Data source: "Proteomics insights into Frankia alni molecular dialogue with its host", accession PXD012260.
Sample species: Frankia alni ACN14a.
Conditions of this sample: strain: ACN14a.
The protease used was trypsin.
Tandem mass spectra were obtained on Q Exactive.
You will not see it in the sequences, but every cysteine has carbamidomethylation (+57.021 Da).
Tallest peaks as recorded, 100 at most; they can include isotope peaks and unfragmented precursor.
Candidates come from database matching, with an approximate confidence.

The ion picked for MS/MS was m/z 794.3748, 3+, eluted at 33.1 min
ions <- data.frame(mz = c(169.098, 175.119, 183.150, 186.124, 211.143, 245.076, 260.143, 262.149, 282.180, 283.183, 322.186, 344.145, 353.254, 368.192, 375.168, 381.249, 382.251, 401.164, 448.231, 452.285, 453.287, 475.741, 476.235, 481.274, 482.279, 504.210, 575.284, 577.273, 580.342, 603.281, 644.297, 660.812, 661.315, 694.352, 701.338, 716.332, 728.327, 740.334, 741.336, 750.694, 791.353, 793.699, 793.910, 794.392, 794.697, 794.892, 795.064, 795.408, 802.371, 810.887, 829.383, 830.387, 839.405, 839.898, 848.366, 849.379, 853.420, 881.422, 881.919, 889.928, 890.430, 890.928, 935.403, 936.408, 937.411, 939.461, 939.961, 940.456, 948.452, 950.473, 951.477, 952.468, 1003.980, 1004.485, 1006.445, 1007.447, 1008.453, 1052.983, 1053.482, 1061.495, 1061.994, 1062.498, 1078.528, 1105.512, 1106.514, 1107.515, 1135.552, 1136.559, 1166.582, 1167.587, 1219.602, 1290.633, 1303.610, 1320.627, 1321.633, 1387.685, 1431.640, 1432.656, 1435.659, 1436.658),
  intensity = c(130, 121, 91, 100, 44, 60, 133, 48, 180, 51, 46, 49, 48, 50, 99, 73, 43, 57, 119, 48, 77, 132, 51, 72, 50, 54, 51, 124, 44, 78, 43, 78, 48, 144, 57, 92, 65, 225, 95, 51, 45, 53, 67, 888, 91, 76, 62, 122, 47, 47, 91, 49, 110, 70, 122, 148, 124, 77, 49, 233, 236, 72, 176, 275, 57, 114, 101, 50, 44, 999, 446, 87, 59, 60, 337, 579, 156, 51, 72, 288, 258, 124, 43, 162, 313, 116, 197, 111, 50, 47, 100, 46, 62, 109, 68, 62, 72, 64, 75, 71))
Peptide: MKDEVTGGKDGQGQPLYEWSR, 99%
Chemical formula: C102H157N29O35S | Matched intensity: 50% | Bonds covered: 18 of 20 | Order not shown by the fragments: G8-K9, G11-Q12
Peaks accounted for: 175.119 (y(1)), 183.150 (internal-PL-CO), 186.124 (internal-GK), 211.143 (internal-PL), 245.076 (internal-DE), 260.143 (b(2)), 262.149 (y(2)), 344.145 (internal-DEV), 375.168 (b(3)), 448.231 (y(3)), 475.741 (y(7)^2), 504.210 (b(4)), 575.284 (a(5)), 577.273 (y(4)), 603.281 (b(5)), 660.812 (y(11)^2), 661.315 (y(11)^2 13C), 716.332 (b(14)^2), 740.334 (y(5)), 741.336 (y(5) 13C), 750.694 (y(20)^3), 802.371 (y(14)-NH3^2), 810.887 (y(14)^2), 839.405 (y(15)^2), 853.420 (y(6)), 881.422 (y(16)-NH3^2), 881.919 (y(16)-NH3^2 13C), 889.928 (y(16)^2), 890.430 (y(16)^2 13C), 890.928 (y(16)^2 13C2), 939.461 (y(17)^2), 939.961 (y(17)^2 13C), 940.456 (y(17)^2 13C2), 950.473 (y(7)), 951.477 (y(7) 13C), 1003.980 (y(18)^2), 1004.485 (y(18)^2 13C), 1052.983 (y(19)-NH3^2), 1053.482 (y(19)-NH3^2 13C), 1061.495 (b(10)), 1062.498 (b(10) 13C), 1078.528 (y(8)), 1135.552 (y(9)), 1136.559 (y(9) 13C), 1303.610 (b(13)), 1320.627 (y(11)), 1321.633 (y(11) 13C), 1431.640 (b(14)), 1435.659 (y(12)), 1436.658 (y(12) 13C)
Looks chimeric with: GAAPALVASGGDDETVR (2+, m/z 793.39): 368.192 (b(5)), 481.274 (b(6)), 580.342 (b(7)), 791.353 (y(7)), 935.403 (y(9)), 1006.445 (y(10)), 1105.512 (y(11))